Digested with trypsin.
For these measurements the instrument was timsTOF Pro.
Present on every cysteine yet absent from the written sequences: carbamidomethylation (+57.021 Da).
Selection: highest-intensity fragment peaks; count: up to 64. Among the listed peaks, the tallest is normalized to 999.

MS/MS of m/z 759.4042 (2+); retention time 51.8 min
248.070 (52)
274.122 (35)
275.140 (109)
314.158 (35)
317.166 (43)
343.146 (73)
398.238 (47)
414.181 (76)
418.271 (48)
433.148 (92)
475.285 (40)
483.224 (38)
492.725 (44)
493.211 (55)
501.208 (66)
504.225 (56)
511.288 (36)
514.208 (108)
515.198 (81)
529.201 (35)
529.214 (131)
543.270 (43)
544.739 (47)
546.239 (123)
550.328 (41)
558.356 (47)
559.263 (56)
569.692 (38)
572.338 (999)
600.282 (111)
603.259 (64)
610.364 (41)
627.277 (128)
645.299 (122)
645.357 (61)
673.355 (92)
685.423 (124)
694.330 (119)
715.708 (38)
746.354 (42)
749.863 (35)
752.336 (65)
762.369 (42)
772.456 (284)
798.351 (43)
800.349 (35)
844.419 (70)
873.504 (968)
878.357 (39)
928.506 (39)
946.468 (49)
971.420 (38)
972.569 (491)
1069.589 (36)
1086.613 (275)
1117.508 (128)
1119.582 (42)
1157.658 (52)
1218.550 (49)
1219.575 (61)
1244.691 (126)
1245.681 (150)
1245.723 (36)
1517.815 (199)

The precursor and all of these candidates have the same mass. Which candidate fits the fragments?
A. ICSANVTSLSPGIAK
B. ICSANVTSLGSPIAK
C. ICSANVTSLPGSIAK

Answer: C

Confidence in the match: 0.99
Peak identities:
248.070  internal-CS
274.122  b2
343.146  b3-H2O
414.181  b4-H2O
418.271  y4
433.148  internal-CSAN
475.285  y5
529.201  b5-NH3
546.239  b5
572.338  y6
645.299  b6
685.423  y7
746.354  b7
772.456  y8
873.504  y9
946.468  b9
972.569  y10
1069.589  y11-NH3
1086.613  y11
1157.658  y12
1244.691  y13